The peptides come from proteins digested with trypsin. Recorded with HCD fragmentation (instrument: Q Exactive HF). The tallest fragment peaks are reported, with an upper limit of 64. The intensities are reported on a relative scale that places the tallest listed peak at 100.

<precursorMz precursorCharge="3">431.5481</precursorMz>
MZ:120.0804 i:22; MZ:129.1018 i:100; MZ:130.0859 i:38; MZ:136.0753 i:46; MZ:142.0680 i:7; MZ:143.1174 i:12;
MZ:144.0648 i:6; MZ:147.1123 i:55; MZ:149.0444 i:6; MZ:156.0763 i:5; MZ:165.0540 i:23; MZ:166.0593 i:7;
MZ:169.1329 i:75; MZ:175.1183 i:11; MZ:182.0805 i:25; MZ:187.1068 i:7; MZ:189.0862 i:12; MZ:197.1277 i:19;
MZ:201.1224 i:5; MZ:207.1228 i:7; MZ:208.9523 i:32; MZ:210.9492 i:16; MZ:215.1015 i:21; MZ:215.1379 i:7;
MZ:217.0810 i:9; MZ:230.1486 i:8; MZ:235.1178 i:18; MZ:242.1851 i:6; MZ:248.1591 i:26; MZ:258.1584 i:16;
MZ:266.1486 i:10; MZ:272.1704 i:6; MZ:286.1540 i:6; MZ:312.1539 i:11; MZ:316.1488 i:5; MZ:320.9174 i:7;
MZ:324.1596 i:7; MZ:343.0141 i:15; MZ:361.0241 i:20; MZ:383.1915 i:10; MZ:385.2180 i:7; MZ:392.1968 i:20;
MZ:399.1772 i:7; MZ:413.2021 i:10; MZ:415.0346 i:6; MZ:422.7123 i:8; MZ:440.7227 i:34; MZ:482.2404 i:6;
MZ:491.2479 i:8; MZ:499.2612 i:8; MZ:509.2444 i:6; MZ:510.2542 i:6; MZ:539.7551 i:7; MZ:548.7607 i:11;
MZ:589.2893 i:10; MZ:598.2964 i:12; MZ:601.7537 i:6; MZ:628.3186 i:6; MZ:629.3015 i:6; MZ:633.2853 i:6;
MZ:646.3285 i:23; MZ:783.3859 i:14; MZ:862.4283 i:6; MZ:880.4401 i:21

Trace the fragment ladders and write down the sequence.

A neutral mass of 1291.622 Da follows from the precursor at m/z 431.5481 with charge 3+.

y fragments, read from the C-terminus, starting with one water and one proton (19.018):
y1 147.1123: +128.0945 = K
y2 248.1591: +101.0468 = T
y3 385.2180: +137.0589 = H
y4 499.2612: +114.0432 = N
y5 646.3285: +147.0673 = F
y6 783.3859: +137.0574 = H
y7 880.4401: +97.0542 = P
What remains between the final y ion and the whole peptide (MH+)? 412.19 = a stretch of undetermined residues

b ions, from the N-terminus, starting at a proton (1.007):
b2 197.1277: +196.1204 = perhaps P + V (order unknown)
b3 312.1539: +115.0262 = D
b4 413.2021: +101.0482 = T
b5 510.2542: +97.0521 = P

That gives [gap 196.1204]DTPHFNHTK; these steps do not settle the rest.

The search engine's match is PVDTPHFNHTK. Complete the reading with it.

- PV: calculated 196.121, observed 196.1204
Its calculated mass is 1291.631 Da, and the precursor gives 1291.622.

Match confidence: very strong
Peak annotations: 120.0804 [imm F], 129.1018 [y1-H2O], 130.0859 [y1-NH3], 147.1123 [y1], 169.1329 [a2], 187.1068 [int(VD-CO)], 189.0862 [int(DT-CO)], 197.1277 [b2], 207.1228 [int(PH-CO)], 215.1015 [int(VD)], 217.0810 [int(DT)], 230.1486 [y2-H2O], 235.1178 [int(PH)], 248.1591 [y2], 312.1539 [b3], 316.1488 [int(VDT)], 324.1596 [b6²⁺], 383.1915 [y6-H2O²⁺], 385.2180 [y3], 392.1968 [y6²⁺], 399.1772 [int(HFN)], 413.2021 [b4], 440.7227 [y7²⁺], 491.2479 [y8²⁺], 499.2612 [y4], 510.2542 [b5], 539.7551 [y9-H2O²⁺], 548.7607 [y9²⁺], 589.2893 [y10-H2O²⁺], 598.2964 [y10²⁺], 628.3186 [y5-H2O], 629.3015 [b6-H2O], 633.2853 [int(PHFNH)], 646.3285 [y5], 783.3859 [y6], 862.4283 [y7-H2O], 880.4401 [y7]